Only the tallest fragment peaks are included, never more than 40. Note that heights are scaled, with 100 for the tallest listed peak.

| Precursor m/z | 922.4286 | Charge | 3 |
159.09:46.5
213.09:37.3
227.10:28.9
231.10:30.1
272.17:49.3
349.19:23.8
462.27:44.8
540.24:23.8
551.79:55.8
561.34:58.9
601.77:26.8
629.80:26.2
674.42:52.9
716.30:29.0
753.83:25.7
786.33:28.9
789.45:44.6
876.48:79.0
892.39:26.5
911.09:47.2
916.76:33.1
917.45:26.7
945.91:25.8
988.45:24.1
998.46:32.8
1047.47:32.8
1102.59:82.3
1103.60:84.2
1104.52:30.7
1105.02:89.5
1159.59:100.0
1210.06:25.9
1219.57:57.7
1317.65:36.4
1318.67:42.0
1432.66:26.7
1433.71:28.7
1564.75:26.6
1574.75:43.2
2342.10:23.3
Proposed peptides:
1. ETVNNPHSHWMDGTGPESDIVISSR [0.99]
Modifications: none | Elemental formula: C116H177N35O42S | Theoretical neutral mass: 2764.2511 Da | Precursor error: +4.6 ppm | Intensity explained: 64% | Observed mass: 2764.264 Da | Order not shown by the fragments: E1-T2, V3-N5, P6-W10, G13-T14, P16-E17, S23-R25
Assigned peaks: 1159.59 -> y11; 1103.60 -> y10 iso1; 1102.59 -> y10; 876.48 -> y8; 561.34 -> y5; 551.79 -> y10(2+); 674.42 -> y6; 159.09 -> imm(W); 462.27 -> y4; 789.45 -> y7; 213.09 -> b2-H2O; 1317.65 -> y13; 916.76 -> precursor-NH3(3+); 998.46 -> b9-H2O; 1047.47 -> y19-NH3(2+); 1104.52 -> y20(2+); 231.10 -> b2; 716.30 -> b12-NH3(2+); 227.10 -> PE internal; 601.77 -> b10(2+); 1432.66 -> y14; 1210.06 -> y22-NH3(2+); 349.19 -> y3; 540.24 -> b5-H2O

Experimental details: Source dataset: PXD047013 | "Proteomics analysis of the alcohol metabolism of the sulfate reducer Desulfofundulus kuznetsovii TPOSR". Organism: Desulfofundulus sp. TPOSR. Digestion was done with trypsin. Note that the data were acquired on Orbitrap Exploris 480 with HCD fragmentation.